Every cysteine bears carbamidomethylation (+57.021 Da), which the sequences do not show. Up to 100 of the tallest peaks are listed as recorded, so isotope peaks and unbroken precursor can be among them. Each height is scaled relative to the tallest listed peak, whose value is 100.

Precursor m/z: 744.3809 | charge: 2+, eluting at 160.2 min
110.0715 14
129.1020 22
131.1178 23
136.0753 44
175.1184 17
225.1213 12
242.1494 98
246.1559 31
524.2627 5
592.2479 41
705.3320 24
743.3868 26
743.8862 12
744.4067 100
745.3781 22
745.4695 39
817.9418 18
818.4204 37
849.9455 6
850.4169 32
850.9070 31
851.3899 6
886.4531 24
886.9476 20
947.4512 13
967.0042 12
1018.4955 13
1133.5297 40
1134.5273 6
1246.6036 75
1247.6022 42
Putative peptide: LQLDAELIACDAR (99%)
Modifications: only the fixed ones; Formula: C62H106N18O22S; Mass error: +1.5 ppm; From protein: Ribosomal RNA small subunit methyltransferase B (rsmB, Q88RR3); Position in protein: 291-303; Organism: Pseudomonas putida; Residues whose order the peaks leave open: L1-Q2, A9-D11
Peaks accounted for:
175.1184 y1
225.1213 b2-17
242.1494 b2
246.1559 y2
592.2479 y5
705.3320 y6
818.4204 y7
947.4512 y8
1018.4955 y9
1133.5297 y10
1134.5273 y10 isotope
1246.6036 y11
1247.6022 y11 isotope

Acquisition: Sample source (organism): Pseudomonas putida KT2440. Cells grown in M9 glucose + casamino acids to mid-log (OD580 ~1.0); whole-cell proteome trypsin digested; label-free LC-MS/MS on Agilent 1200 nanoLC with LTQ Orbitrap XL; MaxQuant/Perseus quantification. Conditions of this sample: strain: PaW85 (KT2440 isogenic); material: whole cells; genotype: rluA deletion; medium: M9 glucose + casamino acids; time: mid-log phase. Digestion of the proteins employed trypsin. For these measurements the instrument was LTQ Orbitrap XL.